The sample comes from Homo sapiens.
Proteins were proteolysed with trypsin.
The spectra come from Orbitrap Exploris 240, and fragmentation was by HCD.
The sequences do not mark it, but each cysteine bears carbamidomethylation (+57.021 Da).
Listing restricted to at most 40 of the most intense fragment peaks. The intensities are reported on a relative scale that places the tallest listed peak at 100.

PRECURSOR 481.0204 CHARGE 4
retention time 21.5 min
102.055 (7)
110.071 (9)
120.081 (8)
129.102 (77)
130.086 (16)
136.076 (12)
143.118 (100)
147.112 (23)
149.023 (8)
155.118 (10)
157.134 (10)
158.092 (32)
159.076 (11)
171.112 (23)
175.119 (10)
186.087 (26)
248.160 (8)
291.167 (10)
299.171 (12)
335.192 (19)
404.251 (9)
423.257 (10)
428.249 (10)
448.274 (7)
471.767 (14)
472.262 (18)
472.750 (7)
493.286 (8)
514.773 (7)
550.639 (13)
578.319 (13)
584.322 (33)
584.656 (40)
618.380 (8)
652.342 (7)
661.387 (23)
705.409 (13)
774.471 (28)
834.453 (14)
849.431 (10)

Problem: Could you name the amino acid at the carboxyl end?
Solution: The residue is lysine (K).

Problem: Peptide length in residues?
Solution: It contains 19 residues.

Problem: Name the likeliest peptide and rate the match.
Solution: GLTGDSKKATKESGLISTK, probability 99%

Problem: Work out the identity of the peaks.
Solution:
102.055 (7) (immonium E)
110.071 (9) (?)
120.081 (8) (?)
129.102 (77) (y1-18)
130.086 (16) (y1-17)
136.076 (12) (?)
143.118 (100) (a2)
147.112 (23) (y1)
149.023 (8) (?)
155.118 (10) (?)
157.134 (10) (?)
158.092 (32) (?)
159.076 (11) (internal TG)
171.112 (23) (b2)
175.119 (10) (?)
186.087 (26) (?)
248.160 (8) (y2)
291.167 (10) (?)
299.171 (12) (?)
335.192 (19) (y3)
404.251 (9) (?)
423.257 (10) (?)
428.249 (10) (?)
448.274 (7) (y4)
471.767 (14) (?)
472.262 (18) (?)
472.750 (7) (?)
493.286 (8) (y14(3+))
514.773 (7) (?)
550.639 (13) (y16(3+))
578.319 (13) (?)
584.322 (33) (y17(3+))
584.656 (40) (y17(3+) isotope)
618.380 (8) (y6)
652.342 (7) (b13(2+))
661.387 (23) (?)
705.409 (13) (y7)
774.471 (28) (?)
834.453 (14) (y8)
849.431 (10) (?)

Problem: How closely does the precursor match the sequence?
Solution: The m/z should be 481.0205 in theory, so the error is -0.1 ppm.

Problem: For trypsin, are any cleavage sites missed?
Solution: Yes, 3: after K7, K8 and K11.

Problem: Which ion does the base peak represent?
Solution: Identity of m/z 143.118: a2 - the first 2 residues (GL), charge 1+, minus CO.